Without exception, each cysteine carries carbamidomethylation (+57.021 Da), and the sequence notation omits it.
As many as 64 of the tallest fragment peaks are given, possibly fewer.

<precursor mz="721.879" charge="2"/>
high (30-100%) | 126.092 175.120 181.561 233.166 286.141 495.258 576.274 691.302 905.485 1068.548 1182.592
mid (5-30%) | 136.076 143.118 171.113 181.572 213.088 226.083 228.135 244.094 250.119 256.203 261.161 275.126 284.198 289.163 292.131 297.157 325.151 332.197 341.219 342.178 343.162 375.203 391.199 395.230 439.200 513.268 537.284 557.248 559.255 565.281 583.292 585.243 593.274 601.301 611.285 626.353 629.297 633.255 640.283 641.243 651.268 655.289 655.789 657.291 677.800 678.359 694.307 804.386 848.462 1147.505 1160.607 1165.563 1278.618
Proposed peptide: LFNYGK[Acetyl]FEVQR [high, 99%]
Modifications: acetylation on K6 | Molecular formula: C68H99N17O18 | Explained intensity: 35% | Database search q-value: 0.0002 | From protein: 1,4-alpha-glucan-branching enzyme (GLC3, P32775) | Location: 325-335 | Residues the ladder does not order: L1-F2, F7-Q10
Matched peaks: y1 at 175.120, y5 at 678.359, y6 at 848.462, y7 at 905.485, y8 at 1068.548, y9 at 1182.592, b2 at 261.161, b3 at 375.203, y9-NH3 at 1165.563, y9-NH3(2+) at 583.292, a2 at 233.166, int YGK[Acetyl] at 391.199, immonium K(ac)-NH3 at 126.092, immonium Y at 136.076, immonium K(ac) at 143.118

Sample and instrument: Sample source (organism): Saccharomyces cerevisiae. Sample conditions: material: cells; medium: medium lacking leucine and uracil. The peptides come from proteins digested with trypsin. Peptides were fragmented with HCD and the spectra were recorded on Orbitrap Eclipse.